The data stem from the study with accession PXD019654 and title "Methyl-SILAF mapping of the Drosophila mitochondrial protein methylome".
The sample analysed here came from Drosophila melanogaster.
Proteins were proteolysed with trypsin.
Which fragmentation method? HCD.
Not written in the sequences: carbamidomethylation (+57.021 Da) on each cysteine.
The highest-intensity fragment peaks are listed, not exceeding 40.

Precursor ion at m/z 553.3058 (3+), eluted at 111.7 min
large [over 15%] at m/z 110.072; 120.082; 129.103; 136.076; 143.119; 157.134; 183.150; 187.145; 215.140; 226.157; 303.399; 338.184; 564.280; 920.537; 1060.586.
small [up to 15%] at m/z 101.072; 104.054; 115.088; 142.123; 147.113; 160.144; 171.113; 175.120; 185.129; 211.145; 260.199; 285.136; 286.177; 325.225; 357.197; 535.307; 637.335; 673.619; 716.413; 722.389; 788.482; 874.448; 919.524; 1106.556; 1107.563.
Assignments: 874.448 y7, 637.335 y11^2+, 722.389 y13^2+ +AV, 215.140 b2 +TL, 286.177 b3 +A, 187.145 a2, 716.413 internal PKPFVF, 110.072 Imm-H, 120.082 Imm-F
Call: TLAVSSPKPFVFHVE, probability 60% / something unlisted, probability 40%